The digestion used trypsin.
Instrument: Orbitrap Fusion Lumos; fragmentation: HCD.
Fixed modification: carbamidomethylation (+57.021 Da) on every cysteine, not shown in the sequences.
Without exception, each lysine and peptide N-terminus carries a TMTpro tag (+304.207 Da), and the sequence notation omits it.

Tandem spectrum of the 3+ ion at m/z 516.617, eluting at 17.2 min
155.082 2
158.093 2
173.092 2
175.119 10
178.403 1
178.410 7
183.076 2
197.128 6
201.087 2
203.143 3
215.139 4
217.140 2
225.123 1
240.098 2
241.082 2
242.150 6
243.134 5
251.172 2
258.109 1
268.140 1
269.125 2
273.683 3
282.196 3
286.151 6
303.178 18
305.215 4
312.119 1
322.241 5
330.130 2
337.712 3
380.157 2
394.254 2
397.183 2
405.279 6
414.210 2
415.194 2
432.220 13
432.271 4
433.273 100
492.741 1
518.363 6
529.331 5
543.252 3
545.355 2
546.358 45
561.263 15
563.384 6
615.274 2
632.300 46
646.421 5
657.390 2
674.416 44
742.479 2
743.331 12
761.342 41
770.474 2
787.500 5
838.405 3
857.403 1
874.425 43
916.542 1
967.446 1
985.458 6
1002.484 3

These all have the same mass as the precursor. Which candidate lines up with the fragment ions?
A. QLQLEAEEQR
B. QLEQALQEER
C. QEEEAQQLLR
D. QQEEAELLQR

QLQLEAEEQR, candidate A.

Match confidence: 0.99
Identified fragments: y1 (175.119), y2 (303.178), y3 (432.220), y4 (561.263), y5 (632.300), y6 (761.342), y7 (874.425), y8 (1002.484), b1 (433.273), b2 (546.358), b3 (674.416), b4 (787.500), b5 (916.542), y1-NH3 (158.093), y2-NH3 (286.151), y3-H2O (414.210), y3-NH3 (415.194), y4-H2O (543.252), y5-NH3 (615.274), y6-H2O (743.331), y7-NH3 (857.403), y8-NH3 (985.458), y8-H2O++ (492.741), b2-NH3 (529.331), b3-NH3 (657.390), b4-NH3 (770.474), a1 (405.279), a2 (518.363), a3 (646.421), internal EA-CO (173.092), internal EA-H2O (183.076), internal EA (201.087), internal LE-CO (215.139), internal LE-H2O (225.123), internal EQ-H2O (240.098), internal LQ (242.150), internal LE (243.134), internal EQ (258.109), internal EAE-H2O (312.119), internal EAE (330.130), intact tag (305.215)